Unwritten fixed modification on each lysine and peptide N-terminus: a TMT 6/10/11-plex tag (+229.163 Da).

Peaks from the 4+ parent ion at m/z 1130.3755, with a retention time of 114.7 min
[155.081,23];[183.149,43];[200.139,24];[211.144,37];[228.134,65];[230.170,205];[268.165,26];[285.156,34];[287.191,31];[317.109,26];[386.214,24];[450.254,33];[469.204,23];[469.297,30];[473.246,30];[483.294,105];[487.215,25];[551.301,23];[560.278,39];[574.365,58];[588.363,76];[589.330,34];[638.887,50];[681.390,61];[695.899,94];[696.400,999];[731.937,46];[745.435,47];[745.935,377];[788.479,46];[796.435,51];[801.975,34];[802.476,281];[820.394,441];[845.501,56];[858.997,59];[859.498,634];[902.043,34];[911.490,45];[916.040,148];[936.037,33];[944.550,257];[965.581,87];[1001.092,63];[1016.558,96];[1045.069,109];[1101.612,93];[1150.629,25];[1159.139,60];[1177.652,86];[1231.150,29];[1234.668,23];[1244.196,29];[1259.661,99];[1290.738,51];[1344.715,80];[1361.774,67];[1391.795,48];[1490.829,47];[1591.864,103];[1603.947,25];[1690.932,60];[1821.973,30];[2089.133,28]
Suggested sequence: GYTGKPITDVINIGIGGSDLGPLMVTEALKPYSSGGPR
Confidence: secure
PTMs: only the fixed ones
Chemical formula: C194[13C]12H336N47[15N]3O60S
Precursor mass error: -1.8 ppm
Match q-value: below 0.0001
Source protein: Glucose-6-phosphate isomerase (GPI, A0A9L0SXU9)
Position in protein: 231-268
Taxon: Equus caballus
Residues whose order the peaks leave open: G4-K5, P6-I7, G17-D19, P22-L23, T26-E27, P31-Y32, G35-R38
Identified fragments:
m/z 386.214: y4
m/z 473.246: y5 +S
m/z 560.278: y6 +S
m/z 820.394: y8 +PY
m/z 1177.652: y9 +K
m/z 589.330: y9++
m/z 1290.738: y10 +L
m/z 1361.774: y11 +A
m/z 681.390: y11++
m/z 1591.864: y13 +TE
m/z 796.435: y13++
m/z 1690.932: y14 +V
m/z 1821.973: y15 +M
m/z 911.490: y15++
m/z 1016.558: y17++ +PL
m/z 2089.133: y18 +G
m/z 1045.069: y18++
m/z 1231.150: y22++
m/z 1259.661: y23++ +G
m/z 1344.715: y25++ +GI
m/z 287.191: b1 +G
m/z 450.254: b2 +Y
m/z 551.301: b3 +T
m/z 965.581: b5 +GK
m/z 483.294: b5++
m/z 588.363: b7++ +PI
m/z 638.887: b8++ +T
m/z 1391.795: b9 +D
m/z 696.400: b9++
m/z 745.935: b10++ +V
m/z 1603.947: b11 +I
m/z 802.476: b11++
m/z 859.498: b12++ +N
m/z 916.040: b13++ +I
m/z 944.550: b14++ +G
m/z 1001.092: b15++ +I
m/z 1159.139: b19++
m/z 1244.196: b21++ +LG
m/z 936.037: b14-NH3++
m/z 1150.629: b19-NH3++
m/z 155.081: GP internal
m/z 183.149: PI-CO internal
m/z 200.139: IN-CO internal
m/z 211.144: PI internal
m/z 228.134: IN internal
m/z 268.165: LGP internal
m/z 285.156: NIG internal
m/z 317.109: GGSD internal
m/z 230.170: tag ion

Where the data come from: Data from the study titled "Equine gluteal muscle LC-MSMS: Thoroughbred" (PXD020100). Organism of origin: Equus caballus. Experimental condition: strain: Thoroughbred; material: gluteus medius muscle; mixed groups: 5 RER-susceptible and 5 control horses in one TMT11 multiplex. Proteins were digested with trypsin. Tandem mass spectra were obtained on Q Exactive HF.